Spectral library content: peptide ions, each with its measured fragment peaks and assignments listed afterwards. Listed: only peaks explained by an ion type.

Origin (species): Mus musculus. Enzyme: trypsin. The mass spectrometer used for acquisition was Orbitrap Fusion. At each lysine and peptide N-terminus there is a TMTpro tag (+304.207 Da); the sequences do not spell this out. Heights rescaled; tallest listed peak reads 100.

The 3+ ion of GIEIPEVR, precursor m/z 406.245
158.093(16) <y1-NH3>, 175.119(62) <y1>, 199.108(21) <internal PE-CO>, 227.103(32) <internal PE>, 250.646(38) <y4(2+)>
257.161(23) <y2-NH3>, 274.188(100) <y2>, 305.216(19) <cleaved tag>, 362.237(96) <b1>, 385.220(9) <y3-H2O>
403.231(33) <y3>, 447.327(42) <a2>, 475.322(88) <b2>, 483.258(18) <y4-NH3>, 500.284(99) <y4>
576.370(20) <a3>, 604.365(84) <b3>, 613.370(13) <y5>
ID confidence: 99%

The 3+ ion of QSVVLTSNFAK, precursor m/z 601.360
120.081(16) <imm. F>, 202.083(7) <internal SN>, 305.215(16) <cleaved tag>, 433.274(21) <b1>, 451.322(100) <y1>
502.297(11) <b2-H2O>, 520.307(40) <b2>, 522.359(63) <y2>, 591.380(13) <a3>, 619.376(87) <b3>
669.429(12) <y3>, 718.444(78) <b4>, 783.473(8) <y4>, 831.529(17) <b5>
ID confidence: 99%

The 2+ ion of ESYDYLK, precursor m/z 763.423
305.215(30) <cleaved tag>, 366.131(12) <internal SYD>, 406.263(19) <a1>, 434.258(27) <b1>, 451.321(44) <y1>
521.290(21) <b2>, 564.406(28) <y2>, 684.353(14) <b3>, 727.469(32) <y3>, 799.382(100) <b4>
934.450(16) <a5>, 962.444(34) <b5>, 1075.529(16) <b6>
ID confidence: 99%

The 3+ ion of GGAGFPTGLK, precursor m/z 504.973
120.081(57) <imm. F>, 143.119(3) <internal GL-CO>, 171.113(18) <internal GL>, 181.098(9) <internal PT-H2O>, 199.109(9) <internal PT>
238.120(13) <internal PTG-H2O>, 256.130(6) <internal PTG>, 282.707(2) <y2(2+)>, 305.216(7) <cleaved tag>, 362.238(4) <b1>
410.268(3) <y5(2+)>, 419.259(10) <b2>, 451.322(58) <y1>, 462.301(7) <a3>, 490.297(26) <b3>
519.323(4) <a4>, 547.318(100) <b4>, 564.406(13) <y2>, 621.428(33) <y3>, 666.392(49) <a5>
694.387(53) <b5>, 704.466(2) <y4-H2O>, 722.475(23) <y4>, 801.518(2) <y5-H2O>, 819.528(4) <y5>
ID confidence: 99%

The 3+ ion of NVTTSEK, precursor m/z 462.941
281.681(8) <y2-H2O(2+)>, 305.216(17) <cleaved tag>, 391.263(8) <a1>, 419.259(100) <b1>, 451.321(43) <y1>
490.333(21) <a2>, 518.327(38) <b2>, 580.363(11) <y2>, 601.366(12) <b3-H2O>, 619.375(9) <b3>
667.397(10) <y3>, 768.445(5) <y4>
ID confidence: 99%